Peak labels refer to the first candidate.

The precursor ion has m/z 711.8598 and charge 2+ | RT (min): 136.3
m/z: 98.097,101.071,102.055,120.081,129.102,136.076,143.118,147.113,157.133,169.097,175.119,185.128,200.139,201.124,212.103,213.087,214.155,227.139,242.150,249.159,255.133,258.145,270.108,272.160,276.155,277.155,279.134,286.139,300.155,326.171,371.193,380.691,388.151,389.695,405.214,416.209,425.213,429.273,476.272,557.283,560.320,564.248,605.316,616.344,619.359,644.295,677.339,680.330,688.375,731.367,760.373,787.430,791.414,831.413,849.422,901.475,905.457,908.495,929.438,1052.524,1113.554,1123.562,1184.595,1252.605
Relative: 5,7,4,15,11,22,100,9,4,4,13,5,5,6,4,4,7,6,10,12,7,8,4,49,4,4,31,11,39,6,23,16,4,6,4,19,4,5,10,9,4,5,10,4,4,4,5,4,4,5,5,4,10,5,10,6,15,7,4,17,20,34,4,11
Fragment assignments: {"147.113": "y1 +K", "276.155": "y2 +E", "476.272": "y4 +SI", "605.316": "y5 +E", "791.414": "y7 +SV", "905.457": "y8 +N", "1052.524": "y9 +F", "1123.562": "y10 +A", "1252.605": "y11 +E", "300.155": "b2 +[+57.0215]-LE", "371.193": "b3 +A", "129.102": "y1-H2O", "258.145": "y2-H2O", "929.438": "b8-H2O", "143.118": "a1", "272.160": "a2", "201.124": "int(SI)", "102.055": "imm(E)", "120.081": "imm(F)"}
Call: [+57.0215]-LEAFNSVESIEK (confidence 80%); anything else (confidence 20%)

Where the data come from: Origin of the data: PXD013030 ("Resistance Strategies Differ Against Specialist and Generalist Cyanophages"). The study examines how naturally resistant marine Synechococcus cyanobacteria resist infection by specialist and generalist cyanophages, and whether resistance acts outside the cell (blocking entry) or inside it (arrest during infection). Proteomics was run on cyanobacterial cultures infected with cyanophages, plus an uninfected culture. Recorded for this sample: organism: Synechococcus; treatment: cyanophage infection. The protease here was trypsin. Tandem mass spectra were obtained on Q Exactive by means of HCD fragmentation.